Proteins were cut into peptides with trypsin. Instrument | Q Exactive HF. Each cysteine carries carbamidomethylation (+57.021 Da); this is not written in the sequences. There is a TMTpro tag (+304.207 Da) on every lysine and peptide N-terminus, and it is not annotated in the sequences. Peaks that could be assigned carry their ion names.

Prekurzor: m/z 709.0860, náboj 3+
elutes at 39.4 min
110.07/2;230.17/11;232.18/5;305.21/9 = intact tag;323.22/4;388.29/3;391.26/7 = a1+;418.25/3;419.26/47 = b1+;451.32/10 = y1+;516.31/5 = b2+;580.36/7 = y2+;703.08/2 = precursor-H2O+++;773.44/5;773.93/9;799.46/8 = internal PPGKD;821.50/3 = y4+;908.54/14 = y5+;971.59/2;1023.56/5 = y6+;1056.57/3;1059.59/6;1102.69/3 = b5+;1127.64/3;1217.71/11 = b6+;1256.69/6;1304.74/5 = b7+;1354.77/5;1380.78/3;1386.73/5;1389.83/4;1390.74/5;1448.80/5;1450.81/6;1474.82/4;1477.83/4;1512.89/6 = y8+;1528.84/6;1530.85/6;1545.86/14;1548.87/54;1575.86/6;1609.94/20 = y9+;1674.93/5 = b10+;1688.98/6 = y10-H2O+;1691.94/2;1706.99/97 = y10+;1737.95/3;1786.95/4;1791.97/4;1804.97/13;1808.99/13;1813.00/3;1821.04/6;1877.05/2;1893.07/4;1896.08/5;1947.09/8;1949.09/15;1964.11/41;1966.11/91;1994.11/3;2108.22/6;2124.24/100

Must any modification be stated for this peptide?
Negative.

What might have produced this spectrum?
1. NPPGKDSLQEK, probability 99%